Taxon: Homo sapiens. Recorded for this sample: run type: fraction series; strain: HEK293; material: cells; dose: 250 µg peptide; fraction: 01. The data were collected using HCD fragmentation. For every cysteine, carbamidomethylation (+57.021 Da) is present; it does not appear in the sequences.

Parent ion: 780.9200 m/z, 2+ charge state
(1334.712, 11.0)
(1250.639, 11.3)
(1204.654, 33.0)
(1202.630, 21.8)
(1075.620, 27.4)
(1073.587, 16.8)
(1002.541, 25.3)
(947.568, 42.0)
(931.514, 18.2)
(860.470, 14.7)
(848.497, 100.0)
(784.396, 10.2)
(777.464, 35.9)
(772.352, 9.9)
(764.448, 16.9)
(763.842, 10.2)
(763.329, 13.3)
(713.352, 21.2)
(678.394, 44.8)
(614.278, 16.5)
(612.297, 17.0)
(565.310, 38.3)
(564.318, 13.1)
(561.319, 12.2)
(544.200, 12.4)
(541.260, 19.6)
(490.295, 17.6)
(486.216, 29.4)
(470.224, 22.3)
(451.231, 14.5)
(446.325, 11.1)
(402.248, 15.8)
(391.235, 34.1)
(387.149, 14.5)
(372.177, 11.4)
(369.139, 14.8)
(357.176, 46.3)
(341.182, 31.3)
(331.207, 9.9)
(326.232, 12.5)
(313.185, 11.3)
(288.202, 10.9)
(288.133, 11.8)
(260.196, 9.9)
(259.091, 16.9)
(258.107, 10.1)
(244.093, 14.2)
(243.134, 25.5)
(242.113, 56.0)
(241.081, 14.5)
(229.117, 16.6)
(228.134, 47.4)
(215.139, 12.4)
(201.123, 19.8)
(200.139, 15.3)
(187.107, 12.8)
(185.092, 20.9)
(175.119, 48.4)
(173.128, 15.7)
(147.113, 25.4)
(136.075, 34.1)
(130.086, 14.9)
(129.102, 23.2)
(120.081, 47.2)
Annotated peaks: y1 +R (175.119); y3 +GV (331.207); y4 +A (402.248); y5 +Y (565.310); y6 +I (678.394); y7 +V (777.464); y8 +A (848.497); y9 +V (947.568); y10 +Q (1075.620); y11 +E (1204.654); b2 +[Carbamyl]-AI (228.134); b3 +E (357.176); b4 +E (486.216); b5 +Q (614.278); b6 +V (713.352); b7 +A (784.396); a2 (200.139); internal-IE-CO (215.139); internal-EE-H2O (241.081); internal-IE (243.134); internal-EQ (258.107); internal-EE (259.091); internal-EEQ-H2O (369.139); internal-IEE (372.177); internal-EEQ (387.149); Y immonium (136.075)
Peptide candidates: {"[Carbamyl]-AIEEQVAVIYAGVR": 0.99}
Elemental formula: C69H113N19O22
Calculated mass: 1559.8308 Da
Mass error: -3.4 ppm
Matched intensity: 51%
Protein match: ATP synthase F(1) complex subunit alpha, mitochondrial (ATP5F1A, P25705)
Residues: 480-493
Protein's organism: Homo sapiens
Order not fixed by the main ion series: A1-I2, G12-V13